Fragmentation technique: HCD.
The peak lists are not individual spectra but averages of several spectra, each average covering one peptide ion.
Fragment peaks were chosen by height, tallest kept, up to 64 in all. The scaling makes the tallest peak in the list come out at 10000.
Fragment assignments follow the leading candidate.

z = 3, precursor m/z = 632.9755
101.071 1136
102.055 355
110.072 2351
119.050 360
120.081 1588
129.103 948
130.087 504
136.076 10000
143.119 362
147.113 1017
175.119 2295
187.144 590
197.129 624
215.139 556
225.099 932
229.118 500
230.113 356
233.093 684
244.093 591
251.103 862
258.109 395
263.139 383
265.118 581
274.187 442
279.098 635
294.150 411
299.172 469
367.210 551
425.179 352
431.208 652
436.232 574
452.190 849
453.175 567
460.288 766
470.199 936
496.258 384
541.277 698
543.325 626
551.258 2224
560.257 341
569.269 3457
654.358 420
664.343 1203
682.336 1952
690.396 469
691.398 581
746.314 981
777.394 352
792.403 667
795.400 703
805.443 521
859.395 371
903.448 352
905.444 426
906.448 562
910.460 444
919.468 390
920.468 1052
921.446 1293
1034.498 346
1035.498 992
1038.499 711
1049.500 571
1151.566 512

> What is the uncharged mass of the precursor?
1895.905 Da, found by subtracting 1.00728 from the m/z and multiplying the difference by 3.

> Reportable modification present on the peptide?
Modified: yes (oxidation on M16).

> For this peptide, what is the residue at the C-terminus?
Residue: lysine (K).

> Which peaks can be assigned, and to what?
147.113	y1
294.150	y2
431.208	y3
560.257	y4
746.314	y6
859.395	y7
225.099	b2
470.199	b5
569.269	b6
682.336	b7
910.460	b9
1038.499	b10
129.103	y1-18
130.087	y1-17
367.210	y3-64
496.258	y4-64
795.400	y7-64
1151.566	y10-64
452.190	b5-18
551.258	b6-18
664.343	b7-18
541.277	a6
654.358	a7
299.172	int QLG
453.175	int GEEH
101.071	imm Q
102.055	imm E
110.072	imm H

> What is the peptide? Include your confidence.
{"HSSGTVILDQLGEEHM[Oxidation]K": "almost certain"}